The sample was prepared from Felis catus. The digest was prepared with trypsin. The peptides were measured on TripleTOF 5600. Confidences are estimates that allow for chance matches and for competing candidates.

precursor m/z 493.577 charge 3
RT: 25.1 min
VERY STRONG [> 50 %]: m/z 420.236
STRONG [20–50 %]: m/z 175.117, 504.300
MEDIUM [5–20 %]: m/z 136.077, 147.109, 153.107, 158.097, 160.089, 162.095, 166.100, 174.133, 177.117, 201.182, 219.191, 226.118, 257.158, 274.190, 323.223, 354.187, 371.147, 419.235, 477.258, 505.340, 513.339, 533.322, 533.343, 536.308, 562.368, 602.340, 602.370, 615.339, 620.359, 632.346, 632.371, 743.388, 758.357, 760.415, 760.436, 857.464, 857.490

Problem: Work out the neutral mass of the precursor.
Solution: In daltons, 1477.709, from (m/z − 1.00728) × 3.

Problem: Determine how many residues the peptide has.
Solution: 9 residues long.

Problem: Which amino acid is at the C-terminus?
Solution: R (arginine).

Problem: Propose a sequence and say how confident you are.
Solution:
- [iTRAQ8plex]-DGLMYEQYR	fairly high, 95%

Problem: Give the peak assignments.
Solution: imm Y (136.077); y1 (175.117); b1 (420.236); b2 (477.258); y5 (758.357)
Further peaks fit a co-eluting peptide: [iTRAQ8plex]-DLSPQQMVVR/3 at m/z 492.94, with y2 (274.190); y4 (504.300); b2 (533.322); b3 (620.359); y6 (760.415); y7 (857.464)